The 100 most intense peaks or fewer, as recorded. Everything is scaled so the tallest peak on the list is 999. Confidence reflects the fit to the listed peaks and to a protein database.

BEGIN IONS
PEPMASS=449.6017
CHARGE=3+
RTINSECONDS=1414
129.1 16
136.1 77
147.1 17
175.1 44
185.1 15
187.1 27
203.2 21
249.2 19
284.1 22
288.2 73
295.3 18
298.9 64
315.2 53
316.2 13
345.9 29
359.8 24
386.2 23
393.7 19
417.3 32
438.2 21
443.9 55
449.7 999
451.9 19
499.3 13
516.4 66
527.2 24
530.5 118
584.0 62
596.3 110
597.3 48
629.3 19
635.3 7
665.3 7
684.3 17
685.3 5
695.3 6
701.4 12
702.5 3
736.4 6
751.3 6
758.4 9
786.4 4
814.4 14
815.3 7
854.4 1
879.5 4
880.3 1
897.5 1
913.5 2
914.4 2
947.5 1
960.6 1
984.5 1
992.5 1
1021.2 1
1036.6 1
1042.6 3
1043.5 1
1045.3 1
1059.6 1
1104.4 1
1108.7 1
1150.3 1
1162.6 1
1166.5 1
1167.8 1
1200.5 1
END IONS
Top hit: YLRRELVELR
Probability: 99%
Elemental formula: C60H103N19O16 | Monoisotopic mass: 1345.7830 Da | Error: +0.2 ppm | Bond coverage: 6 of 9 | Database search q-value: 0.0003 | From protein: TFG protein (Tfg, Q9Z1A1) | Location: 104-113 | Neutral mass: 1345.783 Da | Stretches of unproven order: Y1-R4
Identified fragments:
Imm-Y 136.1
y1 175.1
a2 249.2
y2 288.2
b4^2 295.3
y5^2 315.2
b5^2 359.8
y3 417.3
parent-H2O^3 443.9
y4-NH3 499.3
y4 516.4
b8^2 530.5
y5 629.3
b5-NH3 701.4
b5-NH3 13C 702.5
y6 758.4
b8-NH3 1042.6
b8-NH3 13C 1043.5
b8 1059.6

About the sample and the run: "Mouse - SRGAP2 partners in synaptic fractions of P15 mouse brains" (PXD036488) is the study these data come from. organism=Mus musculus. The sample: strain: Swiss; material: brain synaptic membrane fraction; time: postnatal day 15; extract: co-immunoprecipitation, on-bead tryptic digest. Proteins were cut into peptides with trypsin. Mass spectrometer: Orbitrap Fusion. Fragmentation method: HCD. MS2 resolution: low (0.5 m/z tolerance).